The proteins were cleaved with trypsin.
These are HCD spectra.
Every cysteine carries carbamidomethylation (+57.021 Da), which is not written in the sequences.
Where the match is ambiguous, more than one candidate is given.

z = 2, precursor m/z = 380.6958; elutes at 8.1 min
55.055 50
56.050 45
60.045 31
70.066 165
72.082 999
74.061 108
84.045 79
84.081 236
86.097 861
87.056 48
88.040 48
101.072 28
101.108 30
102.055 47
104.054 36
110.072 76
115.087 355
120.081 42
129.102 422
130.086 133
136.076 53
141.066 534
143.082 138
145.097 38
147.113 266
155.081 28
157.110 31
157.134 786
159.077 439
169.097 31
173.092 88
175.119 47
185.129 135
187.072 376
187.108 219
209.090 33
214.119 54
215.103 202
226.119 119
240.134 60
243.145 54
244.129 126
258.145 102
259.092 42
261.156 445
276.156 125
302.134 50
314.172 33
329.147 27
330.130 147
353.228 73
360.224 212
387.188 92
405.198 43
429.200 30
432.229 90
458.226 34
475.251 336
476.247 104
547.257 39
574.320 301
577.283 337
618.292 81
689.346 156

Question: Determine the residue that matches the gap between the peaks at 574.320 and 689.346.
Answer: Gap 115.026: aspartate (D), residue mass 115.027.

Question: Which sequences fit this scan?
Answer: ADVDVNK (prob. 99%)

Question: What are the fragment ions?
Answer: 72.082 V immonium, 84.081 K-NH3 immonium, 87.056 N immonium, 88.040 D immonium, 101.108 K immonium, 129.102 y1-H2O, 130.086 y1-NH3, 147.113 y1, 159.077 a2, 187.072 b2, 243.145 y2-H2O, 244.129 y2-NH3, 258.145 a3, 261.156 y2, 314.172 int. VDV, 329.147 int. DVN, 330.130 int. DVD, 360.224 y3, 429.200 int. DVDV, 458.226 y4-NH3, 475.251 y4, 574.320 y5, 689.346 y6

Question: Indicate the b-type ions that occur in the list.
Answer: b2.

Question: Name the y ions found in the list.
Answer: y1, y2, y3, y4, y5 and y6.

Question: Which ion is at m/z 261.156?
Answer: m/z 261.156 = y2; the last 2 residues (NK), charge 1+.

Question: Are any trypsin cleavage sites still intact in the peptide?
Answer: Missed sites: 0.